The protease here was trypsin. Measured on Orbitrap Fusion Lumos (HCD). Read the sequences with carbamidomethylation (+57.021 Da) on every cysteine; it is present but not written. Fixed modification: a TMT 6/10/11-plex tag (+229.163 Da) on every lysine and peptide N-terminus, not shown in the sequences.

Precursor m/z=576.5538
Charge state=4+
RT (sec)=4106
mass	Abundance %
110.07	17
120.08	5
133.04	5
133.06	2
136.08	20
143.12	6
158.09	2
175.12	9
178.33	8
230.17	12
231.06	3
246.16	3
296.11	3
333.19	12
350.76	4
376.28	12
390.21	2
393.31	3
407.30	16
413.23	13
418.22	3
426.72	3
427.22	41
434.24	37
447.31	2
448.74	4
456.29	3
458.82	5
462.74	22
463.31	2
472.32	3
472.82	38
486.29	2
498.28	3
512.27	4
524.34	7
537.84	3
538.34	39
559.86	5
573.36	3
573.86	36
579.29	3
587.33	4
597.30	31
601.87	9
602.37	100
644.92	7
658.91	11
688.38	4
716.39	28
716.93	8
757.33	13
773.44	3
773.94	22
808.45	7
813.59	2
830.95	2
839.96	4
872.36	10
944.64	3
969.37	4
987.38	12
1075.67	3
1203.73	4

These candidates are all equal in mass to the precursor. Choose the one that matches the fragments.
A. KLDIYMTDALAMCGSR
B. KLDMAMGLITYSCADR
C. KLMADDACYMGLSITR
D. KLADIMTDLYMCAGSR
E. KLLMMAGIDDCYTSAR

E fits best.

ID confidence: confident
Identified fragments: 175.12 (y1), 246.16 (y2), 333.19 (y3), 434.24 (y4), 597.30 (y5), 757.33 (y6), 872.36 (y7), 987.38 (y8), 350.76 (b2(2+)), 813.59 (b3), 407.30 (b3(2+)), 944.64 (b4), 472.82 (b4(2+)), 1075.67 (b5), 538.34 (b5(2+)), 573.86 (b6(2+)), 1203.73 (b7), 602.37 (b7(2+)), 658.91 (b8(2+)), 773.94 (b10(2+)), 158.09 (y1-17), 579.29 (y5-18), 969.37 (y8-18), 231.06 (int DD), 133.04 (imm(C(cam))), 136.08 (imm(Y)), 230.17 (intact tag)